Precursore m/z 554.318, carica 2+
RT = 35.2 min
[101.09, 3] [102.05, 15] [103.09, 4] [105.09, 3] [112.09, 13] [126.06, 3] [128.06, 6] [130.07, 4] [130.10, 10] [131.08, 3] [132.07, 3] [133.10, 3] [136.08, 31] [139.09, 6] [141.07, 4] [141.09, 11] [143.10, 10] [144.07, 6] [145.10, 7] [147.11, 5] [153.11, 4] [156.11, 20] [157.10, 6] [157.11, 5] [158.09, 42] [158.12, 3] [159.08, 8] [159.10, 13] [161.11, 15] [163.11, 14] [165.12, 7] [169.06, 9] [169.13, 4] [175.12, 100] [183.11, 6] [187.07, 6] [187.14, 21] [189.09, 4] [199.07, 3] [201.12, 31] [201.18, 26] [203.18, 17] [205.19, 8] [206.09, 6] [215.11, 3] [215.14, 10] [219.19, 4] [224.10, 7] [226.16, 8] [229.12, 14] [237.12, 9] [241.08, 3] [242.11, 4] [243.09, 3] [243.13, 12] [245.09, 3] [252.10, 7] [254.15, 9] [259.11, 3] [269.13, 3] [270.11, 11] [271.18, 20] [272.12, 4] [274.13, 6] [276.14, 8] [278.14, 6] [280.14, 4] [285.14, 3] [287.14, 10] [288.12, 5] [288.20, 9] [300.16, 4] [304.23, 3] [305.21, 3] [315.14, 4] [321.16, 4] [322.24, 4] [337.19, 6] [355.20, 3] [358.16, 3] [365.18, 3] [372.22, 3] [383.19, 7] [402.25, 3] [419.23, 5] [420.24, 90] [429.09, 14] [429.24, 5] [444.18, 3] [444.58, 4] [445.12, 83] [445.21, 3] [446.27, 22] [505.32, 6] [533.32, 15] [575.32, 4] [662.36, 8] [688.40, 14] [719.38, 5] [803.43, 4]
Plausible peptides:
- (itraq8)-DLEGTIR [99%]
Share of listed intensity explained: 38%; Cleavages seen: 6 of 6; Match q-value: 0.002; Protein: Protein Niban 1 (Niban1, Q9ESN0); Neutral mass: 1106.621 Da; Order taken from the database: none
Ions assigned: 175.12 y1 | 420.24 b1 | 158.09 y1-NH3 | 446.27 y4 | 271.18 y2-NH3 | 102.05 E immonium | 533.32 b2 | 688.40 y6 | 112.09 R-NH3 immonium | 270.11 int(EGT-H2O) | 288.20 y2 | 662.36 b3 | 505.32 a2 | 157.11 y1-H2O | 288.12 int(EGT) | 429.24 y4-NH3 | 719.38 b4 | 575.32 y5 | 300.16 int(LEG) | 305.21 intact tag | 372.22 y3-NH3

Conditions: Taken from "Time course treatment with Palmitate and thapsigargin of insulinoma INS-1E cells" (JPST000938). The sample derives from Rattus rattus. The sample: material: INS-1E insulinoma cells; strain: INS-1E. Proteins were digested with trypsin. Instrument = LTQ Orbitrap Velos; fragmentation = HCD.